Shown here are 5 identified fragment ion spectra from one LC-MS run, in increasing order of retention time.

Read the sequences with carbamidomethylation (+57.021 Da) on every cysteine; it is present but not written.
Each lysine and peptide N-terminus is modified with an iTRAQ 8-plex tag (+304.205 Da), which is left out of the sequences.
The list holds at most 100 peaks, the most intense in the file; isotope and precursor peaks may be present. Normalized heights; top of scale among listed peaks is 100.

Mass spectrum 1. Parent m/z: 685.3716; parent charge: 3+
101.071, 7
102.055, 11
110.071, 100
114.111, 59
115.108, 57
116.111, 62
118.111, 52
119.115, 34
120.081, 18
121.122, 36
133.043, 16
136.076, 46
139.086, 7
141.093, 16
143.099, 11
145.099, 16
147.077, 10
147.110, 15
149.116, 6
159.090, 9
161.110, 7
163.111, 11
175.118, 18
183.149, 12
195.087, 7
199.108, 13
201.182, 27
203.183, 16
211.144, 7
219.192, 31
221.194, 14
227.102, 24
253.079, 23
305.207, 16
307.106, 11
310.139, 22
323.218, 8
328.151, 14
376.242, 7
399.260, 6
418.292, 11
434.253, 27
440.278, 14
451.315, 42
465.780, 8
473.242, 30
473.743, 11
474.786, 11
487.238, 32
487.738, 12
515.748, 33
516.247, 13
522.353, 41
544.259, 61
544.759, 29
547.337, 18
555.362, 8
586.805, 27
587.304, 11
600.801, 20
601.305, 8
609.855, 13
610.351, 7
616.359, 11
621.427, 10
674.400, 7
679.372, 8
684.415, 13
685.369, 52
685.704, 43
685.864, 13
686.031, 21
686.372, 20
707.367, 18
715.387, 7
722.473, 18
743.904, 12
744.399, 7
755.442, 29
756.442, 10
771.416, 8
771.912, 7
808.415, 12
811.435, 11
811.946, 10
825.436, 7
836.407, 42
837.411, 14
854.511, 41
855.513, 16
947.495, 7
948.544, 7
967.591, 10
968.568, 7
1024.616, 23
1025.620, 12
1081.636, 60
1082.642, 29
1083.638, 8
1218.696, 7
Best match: ELCEHGGIVAERPLGL (confidence 0.99)
Mods: only the fixed ones | Chemical formula: C82[13C]7H148N25[15N]O27S | Protein match: Very long-chain specific acyl-CoA dehydrogenase, mitochondrial (C7M84_018746, A0A3R7LUJ6) | Protein positions: 904-919 | Taxon: Penaeus vannamei
Matched peaks: 102.055 is immonium E | 110.071 is immonium H | 114.111 is tag reporter | 115.108 is tag reporter | 116.111 is tag reporter | 118.111 is tag reporter | 119.115 is tag reporter | 121.122 is tag reporter | 133.043 is immonium C(cam) | 399.260 is y4+ | 434.253 is b1+ | 487.238 is b5++ | 487.738 is b5++ M+1 | 515.748 is b6++ | 516.247 is b6++ M+1 | 544.259 is b7++ | 544.759 is b7++ M+1 | 547.337 is b2+ | 555.362 is y5+ | 600.801 is b8++ | 601.305 is b8++ M+1 | 609.855 is y12++ | 679.372 is precursor-H2O+++ | 685.369 is precursor+++ | 685.704 is precursor+++ M+1 | 707.367 is b3+ | 755.442 is y7+ | 756.442 is y7+ M+1 | 808.415 is a4+ | 836.407 is b4+ | 837.411 is b4+ M+1 | 854.511 is y8+ | 855.513 is y8+ M+1 | 967.591 is y9+ | 1024.616 is y10+ | 1025.620 is y10+ M+1 | 1081.636 is y11+ | 1082.642 is y11+ M+1 | 1083.638 is y11+ M+2 | 1218.696 is y12+

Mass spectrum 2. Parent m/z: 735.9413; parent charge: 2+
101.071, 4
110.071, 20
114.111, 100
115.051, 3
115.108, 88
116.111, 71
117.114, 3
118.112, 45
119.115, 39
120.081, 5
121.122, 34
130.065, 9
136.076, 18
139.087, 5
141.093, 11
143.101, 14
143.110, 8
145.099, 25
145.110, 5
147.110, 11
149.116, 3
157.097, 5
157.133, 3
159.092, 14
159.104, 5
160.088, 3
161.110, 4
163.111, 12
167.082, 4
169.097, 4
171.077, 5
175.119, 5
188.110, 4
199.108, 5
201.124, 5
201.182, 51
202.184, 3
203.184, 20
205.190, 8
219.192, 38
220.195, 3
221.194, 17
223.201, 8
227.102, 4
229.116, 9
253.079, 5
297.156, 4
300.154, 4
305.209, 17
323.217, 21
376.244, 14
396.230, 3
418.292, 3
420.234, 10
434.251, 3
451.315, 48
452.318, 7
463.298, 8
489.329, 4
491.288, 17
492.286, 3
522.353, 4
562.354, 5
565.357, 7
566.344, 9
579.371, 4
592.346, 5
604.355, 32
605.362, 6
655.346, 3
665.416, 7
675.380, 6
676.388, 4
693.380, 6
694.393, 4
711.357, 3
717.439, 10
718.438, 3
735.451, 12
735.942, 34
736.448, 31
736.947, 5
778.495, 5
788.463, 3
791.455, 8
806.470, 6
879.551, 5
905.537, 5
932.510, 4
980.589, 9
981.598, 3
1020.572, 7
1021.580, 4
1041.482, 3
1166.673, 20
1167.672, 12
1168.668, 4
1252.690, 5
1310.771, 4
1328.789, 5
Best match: WTTIVDK (confidence 0.99)
Mods: only the fixed ones | Chemical formula: C54[13C]14H111N15[15N]2O18 | Protein match: Importin-7 (C7M84_015813, A0A3R7MNI6) | Protein positions: 64-70 | Taxon: Penaeus vannamei
Matched peaks: 114.111 is tag reporter | 115.108 is tag reporter | 116.111 is tag reporter | 117.114 is tag reporter | 118.112 is tag reporter | 119.115 is tag reporter | 121.122 is tag reporter | 159.092 is immonium W | 451.315 is y1+ | 452.318 is y1+ M+1 | 463.298 is a1+ | 491.288 is b1+ | 566.344 is y2+ | 592.346 is b2+ | 665.416 is y3+ | 675.380 is b3-H2O+ | 676.388 is b3-H2O+ M+1 | 693.380 is b3+ | 735.942 is precursor++ | 736.448 is precursor++ M+1 | 736.947 is precursor++ M+2 | 778.495 is y4+ | 788.463 is b4-H2O+ | 806.470 is b4+ | 879.551 is y5+ | 905.537 is b5+ | 980.589 is y6+ | 981.598 is y6+ M+1 | 1020.572 is b6+ | 1021.580 is b6+ M+1

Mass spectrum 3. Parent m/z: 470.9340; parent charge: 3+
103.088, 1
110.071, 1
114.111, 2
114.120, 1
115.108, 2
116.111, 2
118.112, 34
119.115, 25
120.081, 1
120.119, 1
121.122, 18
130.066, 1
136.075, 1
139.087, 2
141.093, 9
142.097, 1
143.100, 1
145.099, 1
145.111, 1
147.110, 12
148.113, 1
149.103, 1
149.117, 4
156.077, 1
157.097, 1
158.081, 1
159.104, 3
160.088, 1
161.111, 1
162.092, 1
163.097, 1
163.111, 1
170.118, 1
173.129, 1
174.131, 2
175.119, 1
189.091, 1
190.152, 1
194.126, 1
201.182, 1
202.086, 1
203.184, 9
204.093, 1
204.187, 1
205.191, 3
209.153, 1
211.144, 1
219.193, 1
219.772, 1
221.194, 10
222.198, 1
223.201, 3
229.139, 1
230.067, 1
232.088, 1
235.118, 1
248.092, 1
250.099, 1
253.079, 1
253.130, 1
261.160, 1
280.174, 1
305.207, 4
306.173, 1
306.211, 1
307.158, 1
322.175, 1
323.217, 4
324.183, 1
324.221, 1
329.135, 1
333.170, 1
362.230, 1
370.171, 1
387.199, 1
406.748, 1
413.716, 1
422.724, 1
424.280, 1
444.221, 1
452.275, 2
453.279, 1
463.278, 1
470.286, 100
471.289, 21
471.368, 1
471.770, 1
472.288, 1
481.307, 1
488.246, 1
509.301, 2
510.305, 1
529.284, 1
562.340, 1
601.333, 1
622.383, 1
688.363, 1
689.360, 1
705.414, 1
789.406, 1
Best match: GFLTSITPDR (confidence 0.90)
Mods: only the fixed ones | Chemical formula: C56[13C]7H103N16[15N]O19 | Protein match: Fibronectin type-III domain-containing protein (C7M84_005575, A0A3R7SUM1) | Protein positions: 800-809 | Taxon: Penaeus vannamei
Matched peaks: 114.111 is tag reporter | 114.120 is tag reporter | 115.108 is tag reporter | 116.111 is tag reporter | 118.112 is tag reporter | 119.115 is tag reporter | 120.119 is tag reporter | 121.122 is tag reporter | 175.119 is y1+ | 362.230 is b1+ | 370.171 is y3-NH3+ | 387.199 is y3+ | 481.307 is a2+ | 488.246 is y4+ | 509.301 is b2+ | 510.305 is b2+ M+1 | 601.333 is y5+ | 622.383 is b3+ | 688.363 is y6+ | 689.360 is y6+ M+1 | 705.414 is b4-H2O+ | 789.406 is y7+

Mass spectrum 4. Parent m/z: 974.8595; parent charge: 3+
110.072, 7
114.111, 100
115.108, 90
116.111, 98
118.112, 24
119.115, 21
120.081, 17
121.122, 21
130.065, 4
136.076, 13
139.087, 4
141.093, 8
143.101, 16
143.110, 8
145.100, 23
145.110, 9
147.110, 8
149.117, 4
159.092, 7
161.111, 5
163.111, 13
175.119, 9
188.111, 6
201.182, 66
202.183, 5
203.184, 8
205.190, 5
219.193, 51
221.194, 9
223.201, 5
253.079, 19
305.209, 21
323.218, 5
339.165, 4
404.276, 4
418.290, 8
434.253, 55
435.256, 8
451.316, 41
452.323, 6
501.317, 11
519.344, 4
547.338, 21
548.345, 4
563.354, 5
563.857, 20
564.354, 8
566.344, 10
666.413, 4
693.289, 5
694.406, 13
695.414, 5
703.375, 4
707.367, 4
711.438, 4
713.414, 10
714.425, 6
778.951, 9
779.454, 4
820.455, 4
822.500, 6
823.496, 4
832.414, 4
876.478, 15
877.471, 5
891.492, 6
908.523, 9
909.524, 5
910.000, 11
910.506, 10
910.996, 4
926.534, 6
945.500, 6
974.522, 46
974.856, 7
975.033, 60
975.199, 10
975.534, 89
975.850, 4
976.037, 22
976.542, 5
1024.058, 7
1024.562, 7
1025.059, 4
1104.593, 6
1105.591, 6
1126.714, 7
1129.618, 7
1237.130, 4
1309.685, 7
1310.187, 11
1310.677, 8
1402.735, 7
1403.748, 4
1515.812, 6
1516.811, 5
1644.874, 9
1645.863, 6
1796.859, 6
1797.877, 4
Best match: ELFKPFGEFDEVYFDK (confidence 0.99)
Mods: only the fixed ones | Chemical formula: C119[13C]21H204N27[15N]3O37 | Protein match: Hrp65 protein (C7M84_020310, A0A423SCI3) | Protein positions: 54-69 | Taxon: Penaeus vannamei
Matched peaks: 114.111 is tag reporter | 115.108 is tag reporter | 116.111 is tag reporter | 118.112 is tag reporter | 119.115 is tag reporter | 121.122 is tag reporter | 136.076 is immonium Y | 434.253 is b1+ | 435.256 is b1+ M+1 | 451.316 is y1+ | 452.323 is y1+ M+1 | 519.344 is a2+ | 547.338 is b2+ | 548.345 is b2+ M+1 | 563.857 is b4++ | 564.354 is b4++ M+1 | 566.344 is y2+ | 666.413 is a3+ | 693.289 is internal PFGEFD | 694.406 is b3+ | 695.414 is b3+ M+1 | 713.414 is y3+ | 778.951 is b8++ | 779.454 is b8++ M+1 | 876.478 is y4+ | 910.000 is b10++ | 910.506 is b10++ M+1 | 974.856 is precursor+++ | 1024.058 is b12++ | 1024.562 is b12++ M+1 | 1025.059 is b12++ M+2 | 1104.593 is y6+ | 1105.591 is b13++ | 1126.714 is b4+ | 1796.859 is y12+ | 1797.877 is y12+ M+1
Probably co-isolated: EICLALLESDVNIR (2+), giving 175.119 is y1+ | 501.317 is y4+ | 703.375 is y6+ | 707.367 is b3+ | 820.455 is b4+ | 832.414 is y7+ | 891.492 is b5+ | 945.500 is y8+ | 1129.618 is y10+ | 1402.735 is y12+ | 1515.812 is y13+

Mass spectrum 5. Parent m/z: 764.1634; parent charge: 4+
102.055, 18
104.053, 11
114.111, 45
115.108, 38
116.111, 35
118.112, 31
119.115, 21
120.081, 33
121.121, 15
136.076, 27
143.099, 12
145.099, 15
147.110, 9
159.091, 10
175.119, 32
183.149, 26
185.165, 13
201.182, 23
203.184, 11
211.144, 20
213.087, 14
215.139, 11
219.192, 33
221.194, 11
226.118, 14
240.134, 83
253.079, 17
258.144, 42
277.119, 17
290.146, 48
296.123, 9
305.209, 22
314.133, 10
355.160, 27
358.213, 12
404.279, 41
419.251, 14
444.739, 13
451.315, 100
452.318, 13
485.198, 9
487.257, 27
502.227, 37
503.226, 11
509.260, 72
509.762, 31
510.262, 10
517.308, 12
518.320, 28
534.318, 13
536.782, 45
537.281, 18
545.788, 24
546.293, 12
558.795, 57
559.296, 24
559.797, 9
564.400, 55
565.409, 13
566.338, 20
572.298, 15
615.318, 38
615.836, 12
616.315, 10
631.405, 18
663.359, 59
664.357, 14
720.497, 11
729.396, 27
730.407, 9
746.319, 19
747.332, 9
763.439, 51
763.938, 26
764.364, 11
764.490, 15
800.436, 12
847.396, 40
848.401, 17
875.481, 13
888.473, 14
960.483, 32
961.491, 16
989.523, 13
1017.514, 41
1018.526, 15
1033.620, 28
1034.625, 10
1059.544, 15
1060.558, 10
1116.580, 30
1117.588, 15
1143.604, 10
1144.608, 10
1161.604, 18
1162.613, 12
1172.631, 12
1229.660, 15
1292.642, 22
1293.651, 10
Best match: NVIDENTAMPIFEIEPDTGVIK (confidence 0.99)
Mods: only the fixed ones | Chemical formula: C122[13C]14H221N31[15N]2O43S | Protein match: Cj-cadherin (C7M84_005465, A0A3R7PST9) | Protein positions: 286-307 | Taxon: Penaeus vannamei
Matched peaks: 102.055 is immonium E | 104.053 is immonium M | 114.111 is tag reporter | 115.108 is tag reporter | 116.111 is tag reporter | 118.112 is tag reporter | 119.115 is tag reporter | 121.121 is tag reporter | 240.134 is internal TGV-H2O | 258.144 is internal TGV | 296.123 is internal PDT-H2O | 305.209 is cleaved tag | 314.133 is internal PDT | 358.213 is internal PIF | 419.251 is b1+ | 451.315 is y1+ | 452.318 is y1+ M+1 | 517.308 is y7++ | 518.320 is b2+ | 564.400 is y2+ | 631.405 is b3+ | 720.497 is y4+ | 729.396 is b4-NH3+ | 875.481 is b5+ | 989.523 is b6+ | 1033.620 is y7+ | 1034.625 is y7+ M+1 | 1143.604 is b8-H2O+ | 1144.608 is b8-H2O+ M+1 | 1161.604 is b8+ | 1162.613 is b8+ M+1 | 1292.642 is b9+ | 1293.651 is b9+ M+1
Probably co-isolated: TQEPQEVLVLTMLPDDR (3+), giving 175.119 is y1+ | 290.146 is y2+ | 502.227 is y4+ | 534.318 is b2+ | 663.359 is b3+ | 847.396 is y7+ | 888.473 is b5+ | 960.483 is y8+ | 1017.514 is b6+ | 1059.544 is y9+ | 1116.580 is b7+ | 1172.631 is y10+ | 1229.660 is b8+

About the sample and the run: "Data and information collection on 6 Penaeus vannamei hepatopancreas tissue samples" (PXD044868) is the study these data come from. Source organism: Penaeus vannamei. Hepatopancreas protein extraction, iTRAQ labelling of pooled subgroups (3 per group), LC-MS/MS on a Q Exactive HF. Recorded for this sample: material: hepatopancreas; treatment: white spot syndrome virus infection; time: 12 h post infection. Proteins were subjected to digestion with trypsin. Note that the instrument was Q Exactive HF.